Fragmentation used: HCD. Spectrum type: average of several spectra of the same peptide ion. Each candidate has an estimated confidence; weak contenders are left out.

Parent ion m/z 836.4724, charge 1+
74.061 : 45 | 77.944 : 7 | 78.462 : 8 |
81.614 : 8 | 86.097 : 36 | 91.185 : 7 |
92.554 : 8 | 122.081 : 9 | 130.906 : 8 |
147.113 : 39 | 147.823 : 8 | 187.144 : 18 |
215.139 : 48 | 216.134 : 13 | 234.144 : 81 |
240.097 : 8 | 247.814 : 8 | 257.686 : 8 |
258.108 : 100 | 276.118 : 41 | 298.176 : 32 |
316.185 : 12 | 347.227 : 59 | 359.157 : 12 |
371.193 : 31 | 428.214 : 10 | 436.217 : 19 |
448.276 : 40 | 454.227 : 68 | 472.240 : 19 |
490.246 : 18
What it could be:
* SSTLTLSK (prob. 99%)
Modifications: none
Fragment matches:
  74.061 Imm-T
  86.097 Imm-L/I
  147.113 y1
  187.144 int TL-CO
  215.139 int TL
  216.134 y2-H2O
  234.144 y2
  276.118 b3
  298.176 int TLT-H2O
  316.185 int TLT
  347.227 y3
  371.193 b4-H2O
  448.276 y4
  472.240 b5-H2O
  490.246 b5